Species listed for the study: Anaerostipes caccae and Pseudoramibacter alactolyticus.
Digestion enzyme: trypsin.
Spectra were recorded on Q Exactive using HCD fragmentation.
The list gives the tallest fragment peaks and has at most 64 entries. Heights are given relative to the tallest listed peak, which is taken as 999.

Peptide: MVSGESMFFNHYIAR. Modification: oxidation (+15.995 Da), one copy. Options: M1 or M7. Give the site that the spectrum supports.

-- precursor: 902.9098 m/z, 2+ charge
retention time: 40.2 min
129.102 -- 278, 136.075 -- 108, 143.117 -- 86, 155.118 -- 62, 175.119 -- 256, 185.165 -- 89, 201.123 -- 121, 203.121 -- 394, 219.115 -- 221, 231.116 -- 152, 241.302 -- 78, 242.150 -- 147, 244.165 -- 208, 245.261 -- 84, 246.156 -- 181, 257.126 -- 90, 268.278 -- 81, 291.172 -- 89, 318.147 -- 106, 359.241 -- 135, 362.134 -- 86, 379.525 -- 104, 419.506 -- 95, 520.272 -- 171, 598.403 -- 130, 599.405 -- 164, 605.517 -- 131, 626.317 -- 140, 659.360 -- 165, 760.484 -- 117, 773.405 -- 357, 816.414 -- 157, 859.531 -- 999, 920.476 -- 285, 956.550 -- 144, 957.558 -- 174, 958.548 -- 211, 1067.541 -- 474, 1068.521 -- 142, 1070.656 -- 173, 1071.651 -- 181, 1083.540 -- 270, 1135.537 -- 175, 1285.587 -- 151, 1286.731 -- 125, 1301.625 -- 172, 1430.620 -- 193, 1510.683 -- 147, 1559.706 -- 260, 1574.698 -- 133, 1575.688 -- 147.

The site that agrees with b2+ at 231.116, b3+ at 318.147 and y13+ at 1574.698 is M7 and not M1. It sits on M7: MVSGESM(+15.99)FFNHYIAR.

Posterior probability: 99%
Peak identities:
1067.541	y8+
203.121	a2+
773.405	y6+
920.476	y7+
175.119	y1+
246.156	y2+
659.360	y5+
231.116	b2+
1575.688	y13+ isotope
359.241	y3+
1574.698	y13+
136.075	immonium Y
318.147	b3+